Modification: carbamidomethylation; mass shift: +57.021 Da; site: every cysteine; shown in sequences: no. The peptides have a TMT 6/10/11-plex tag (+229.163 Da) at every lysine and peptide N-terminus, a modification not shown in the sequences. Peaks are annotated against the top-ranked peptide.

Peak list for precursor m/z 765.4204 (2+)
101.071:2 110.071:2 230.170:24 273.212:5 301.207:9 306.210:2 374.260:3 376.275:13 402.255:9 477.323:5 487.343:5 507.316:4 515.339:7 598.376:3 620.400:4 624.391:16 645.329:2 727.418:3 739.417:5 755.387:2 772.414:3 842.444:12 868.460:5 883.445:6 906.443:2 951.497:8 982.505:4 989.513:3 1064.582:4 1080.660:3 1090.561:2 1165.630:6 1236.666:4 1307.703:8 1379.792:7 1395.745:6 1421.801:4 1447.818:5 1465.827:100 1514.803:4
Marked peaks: 230.170 (intact tag) | 624.391 (y3) | 376.275 (y1) | 842.444 (b6-CH4SO) | 301.207 (b1) | 402.255 (b2) | 951.497 (y6-CH4SO) | 515.339 (b3) | 1165.630 (y8-CH4SO) | 739.417 (y4) | 273.212 (a1) | 487.343 (a3) | 868.460 (y5) | 477.323 (y2) | 1064.582 (y7-CH4SO) | 598.376 (b4-CH4SO) | 727.418 (b5-CH4SO) | 374.260 (a2) | 989.513 (b7-CH4SO) | 906.443 (b6) | 1090.561 (b8-CH4SO)
Peptide candidates: {"ATLM[Oxidation]EDFTK": 0.99}
PTMs: oxidation on M4; Calculated mass: 1528.8213 Da; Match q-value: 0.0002; From protein: Molybdopterin molybdenumtransferase (moeA, P65407)

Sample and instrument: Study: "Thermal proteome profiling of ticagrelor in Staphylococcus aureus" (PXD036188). The biological source of the sample is Staphylococcus aureus. Two-dimensional thermal proteome profiling (temperature and ticagrelor concentration) was used to find proteins whose stability or abundance changes when Staphylococcus aureus lysate or live cells are exposed to the antiplatelet drug ticagrelor. This was part of a study of drug combinations in Gram-positive bacteria, where ticagrelor synergised with cationic antibiotics. Proteolytic enzyme: trypsin. Note that the instrument was Q Exactive.